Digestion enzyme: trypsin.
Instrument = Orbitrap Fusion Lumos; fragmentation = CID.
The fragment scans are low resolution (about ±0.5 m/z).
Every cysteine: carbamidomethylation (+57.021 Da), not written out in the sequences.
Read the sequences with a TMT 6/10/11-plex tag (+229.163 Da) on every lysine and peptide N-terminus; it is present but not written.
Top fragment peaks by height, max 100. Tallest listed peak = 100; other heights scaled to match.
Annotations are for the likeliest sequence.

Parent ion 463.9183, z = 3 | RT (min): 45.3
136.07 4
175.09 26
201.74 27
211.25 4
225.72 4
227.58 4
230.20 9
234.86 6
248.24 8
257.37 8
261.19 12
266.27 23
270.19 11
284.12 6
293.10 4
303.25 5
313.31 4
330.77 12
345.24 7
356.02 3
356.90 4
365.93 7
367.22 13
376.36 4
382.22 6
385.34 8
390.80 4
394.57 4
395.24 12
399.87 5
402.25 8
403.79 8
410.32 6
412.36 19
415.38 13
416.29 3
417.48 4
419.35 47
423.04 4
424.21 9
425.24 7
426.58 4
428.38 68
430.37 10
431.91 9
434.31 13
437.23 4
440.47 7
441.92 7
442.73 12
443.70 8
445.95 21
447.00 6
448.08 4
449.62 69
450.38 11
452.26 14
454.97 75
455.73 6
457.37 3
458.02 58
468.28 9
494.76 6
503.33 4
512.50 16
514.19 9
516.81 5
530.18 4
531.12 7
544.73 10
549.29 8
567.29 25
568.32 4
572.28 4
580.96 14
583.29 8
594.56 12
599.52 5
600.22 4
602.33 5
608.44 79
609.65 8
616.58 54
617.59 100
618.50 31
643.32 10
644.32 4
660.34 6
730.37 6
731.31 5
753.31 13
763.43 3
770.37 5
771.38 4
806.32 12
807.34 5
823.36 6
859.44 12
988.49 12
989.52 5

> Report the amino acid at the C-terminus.
Arginine, i.e. R.

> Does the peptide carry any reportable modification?
The answer is no.

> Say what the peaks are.
175.09  y1
402.25  y3
201.74  y3^2+
266.27  y4^2+
660.34  y5
330.77  y5^2+
823.36  y6
412.36  y6^2+
512.50  y8^2+
367.22  b1
468.28  b2
567.29  b3
730.37  b4
859.44  b5
430.37  b5^2+
988.49  b6
494.76  b6^2+
608.44  b8^2+
257.37  y4-H2O^2+
643.32  y5-NH3
549.29  b3-H2O
458.02  p-H2O^3+
136.07  immonium Y
568.32  b3 13C
644.32  y5-NH3 13C
989.52  b6 13C

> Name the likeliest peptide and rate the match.
HTVYEEARR
Reliability: very high, 99%
Close rivals: none